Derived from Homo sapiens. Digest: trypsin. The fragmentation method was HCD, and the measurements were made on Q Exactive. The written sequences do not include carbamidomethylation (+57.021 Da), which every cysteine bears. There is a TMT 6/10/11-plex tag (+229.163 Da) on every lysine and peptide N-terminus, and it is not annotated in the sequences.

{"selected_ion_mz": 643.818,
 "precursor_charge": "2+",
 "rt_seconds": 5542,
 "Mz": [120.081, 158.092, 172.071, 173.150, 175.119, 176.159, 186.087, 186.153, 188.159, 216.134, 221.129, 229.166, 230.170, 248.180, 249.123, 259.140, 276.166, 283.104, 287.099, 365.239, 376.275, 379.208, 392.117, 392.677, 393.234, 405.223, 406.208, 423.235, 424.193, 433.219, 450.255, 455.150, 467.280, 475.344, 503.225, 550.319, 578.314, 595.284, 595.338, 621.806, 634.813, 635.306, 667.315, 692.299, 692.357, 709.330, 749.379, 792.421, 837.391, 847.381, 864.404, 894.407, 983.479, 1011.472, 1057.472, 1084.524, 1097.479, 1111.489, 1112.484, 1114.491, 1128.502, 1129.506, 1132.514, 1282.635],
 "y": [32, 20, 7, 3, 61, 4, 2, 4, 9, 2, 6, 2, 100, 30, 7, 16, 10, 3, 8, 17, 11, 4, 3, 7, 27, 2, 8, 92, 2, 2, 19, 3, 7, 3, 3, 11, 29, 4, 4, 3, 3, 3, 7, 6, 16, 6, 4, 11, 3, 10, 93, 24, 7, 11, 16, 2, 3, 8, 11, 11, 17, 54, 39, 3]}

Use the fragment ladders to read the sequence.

The precursor sits at m/z 643.818 with charge 2+, so the neutral mass is 1285.621 Da.

With water plus a proton (19.018) as the starting point, the y ladder from the C-terminus reads:
y1 175.119: +156.101 = R
y2 276.166: +101.047 = T
y3 423.235: +147.069 = F
y5 595.284: +172.049 = possibly D + G
y6 709.330: +114.046 = N
y7 837.391: +128.061 = Q
y8 894.407: +57.016 = G
Subtracting the last y ion from MH+: 392.22 = Y with the terminal +229.16

From a start of one proton (1.007), the b ions read from the N-terminal end:
b1 393.234: +392.227 = Y with the terminal +229.16
b2 450.255: +57.021 = G
b3 578.314: +128.059 = Q
b4 692.357: +114.043 = N
b5 749.379: +57.022 = G
b6 864.404: +115.025 = D
b7 1011.472: +147.068 = F
Final b -> MH+ less water: 257.15 = possibly R + T

Result: YGQNGDFTR, 1285.625 Da (calculated).

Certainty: secure
Fragment matches:
m/z 120.08: F immonium
m/z 158.09: y1-NH3
m/z 172.07: internal NG
m/z 175.12: y1
m/z 186.09: internal GQ
m/z 221.13: internal FT-CO
m/z 230.17: tag ion
m/z 249.12: internal FT
m/z 259.14: y2-NH3
m/z 276.17: y2
m/z 287.10: internal NGD
m/z 365.24: a1
m/z 393.23: b1
m/z 405.22: y3-H2O
m/z 406.21: y3-NH3
m/z 423.24: y3
m/z 450.26: b2
m/z 550.32: a3
m/z 578.31: b3
m/z 595.28: y5
m/z 634.81: precursor-H2O^2
m/z 635.31: precursor-NH3^2
m/z 692.30: y6-NH3
m/z 692.36: b4
m/z 709.33: y6
m/z 749.38: b5
m/z 837.39: y7
m/z 847.38: b6-NH3
m/z 864.40: b6
m/z 894.41: y8
m/z 983.48: a7
m/z 1011.47: b7